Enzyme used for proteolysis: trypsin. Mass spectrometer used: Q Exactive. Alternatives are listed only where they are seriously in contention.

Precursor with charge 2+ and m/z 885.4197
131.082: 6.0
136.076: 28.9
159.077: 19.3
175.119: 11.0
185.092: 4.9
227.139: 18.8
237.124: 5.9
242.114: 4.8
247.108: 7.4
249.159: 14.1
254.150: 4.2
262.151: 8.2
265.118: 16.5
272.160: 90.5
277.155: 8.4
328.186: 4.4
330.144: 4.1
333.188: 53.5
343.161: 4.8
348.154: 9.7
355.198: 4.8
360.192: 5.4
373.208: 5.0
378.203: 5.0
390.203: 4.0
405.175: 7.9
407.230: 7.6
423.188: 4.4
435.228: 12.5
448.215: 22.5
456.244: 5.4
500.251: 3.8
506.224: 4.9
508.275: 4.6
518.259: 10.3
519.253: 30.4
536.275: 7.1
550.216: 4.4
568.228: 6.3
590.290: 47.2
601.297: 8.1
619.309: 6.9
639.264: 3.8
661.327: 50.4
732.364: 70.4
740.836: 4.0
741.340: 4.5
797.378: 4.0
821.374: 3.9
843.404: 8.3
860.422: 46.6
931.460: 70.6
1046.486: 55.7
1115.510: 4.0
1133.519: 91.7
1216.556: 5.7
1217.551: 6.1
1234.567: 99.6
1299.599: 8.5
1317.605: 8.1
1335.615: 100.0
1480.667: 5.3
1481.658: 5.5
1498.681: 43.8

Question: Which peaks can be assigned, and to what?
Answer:
  1335.615 y14
  1234.567 y13
  1133.519 y12
  272.160 b3
  931.460 y10
  732.364 y8
  1046.486 y11
  333.188 y3
  661.327 y7
  590.290 y6
  860.422 y9
  1498.681 y15
  519.253 y5
  136.076 Imm-Y
  448.215 y4
  159.077 b2
  265.118 YT internal
  249.159 IY-CO internal
  435.228 b4
  175.119 y1
  518.259 b5-H2O
  277.155 IY internal
  843.404 y9-NH3
  262.151 y2
  1317.605 y14-H2O
  407.230 a4
  247.108 YT-H2O internal
  536.275 b5
  619.309 b6-H2O
  1217.551 y13-NH3
  131.082 a2
  237.124 YT-CO internal
  1216.556 y13-H2O
  1481.658 y15-NH3
  360.192 IYT-H2O internal
  1480.667 y15-H2O
  378.203 IYT internal
  508.275 a5
  741.340 y15-H2O^2 M+1
  254.150 b3-H2O
  797.378 y16-H2O^2
  740.836 y15-H2O^2
  1115.510 y12-H2O
  821.374 b8-H2O

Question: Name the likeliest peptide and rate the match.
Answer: SAIYTTSDAQAAAADASR (confidence 99%)

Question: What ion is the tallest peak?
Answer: m/z 1335.615 represents y14, namely the last 14 residues (TTSDAQAAAADASR), charge 1+.